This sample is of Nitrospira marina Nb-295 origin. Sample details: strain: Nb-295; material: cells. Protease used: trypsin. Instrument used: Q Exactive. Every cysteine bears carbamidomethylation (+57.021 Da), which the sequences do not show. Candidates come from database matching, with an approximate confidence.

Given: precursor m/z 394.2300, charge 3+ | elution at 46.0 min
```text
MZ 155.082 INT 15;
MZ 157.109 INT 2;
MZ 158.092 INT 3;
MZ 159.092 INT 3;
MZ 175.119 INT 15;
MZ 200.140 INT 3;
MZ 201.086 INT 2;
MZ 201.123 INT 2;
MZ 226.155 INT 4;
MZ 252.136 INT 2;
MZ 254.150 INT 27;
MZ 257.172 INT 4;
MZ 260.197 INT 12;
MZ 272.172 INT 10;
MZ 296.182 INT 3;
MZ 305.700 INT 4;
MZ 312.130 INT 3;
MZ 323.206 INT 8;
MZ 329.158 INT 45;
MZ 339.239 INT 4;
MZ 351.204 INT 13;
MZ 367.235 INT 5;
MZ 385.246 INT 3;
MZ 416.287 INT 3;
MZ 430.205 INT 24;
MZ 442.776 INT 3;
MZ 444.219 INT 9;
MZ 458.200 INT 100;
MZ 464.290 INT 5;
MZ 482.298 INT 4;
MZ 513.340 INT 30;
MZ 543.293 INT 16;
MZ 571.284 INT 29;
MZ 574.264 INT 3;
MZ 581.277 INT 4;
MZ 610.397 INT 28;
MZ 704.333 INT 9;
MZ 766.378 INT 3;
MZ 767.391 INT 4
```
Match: RGDELPPGVIK [99%]
Modified residues: none | Chemical formula: C52H89N15O16 | Calculated mass: 1179.6612 Da | Mass error: +5.9 ppm | Explained intensity: 78% | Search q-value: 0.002 | Neutral mass: 1179.668 Da | Order not shown by the fragments: R1-D3, G8-V9, I10-K11
Assigned peaks: 458.200 b4, 329.158 b3, 513.340 y5, 571.284 b5, 610.397 y6, 254.150 internal PGV, 430.205 a4, 543.293 a5, 155.082 internal PG, 351.204 internal PPGV, 260.197 y2, 367.235 internal PGVI, 464.290 internal PPGVI, 305.700 y6^2+, 257.172 y5^2+, 416.287 y4, 312.130 b3-NH3, 252.136 internal PPG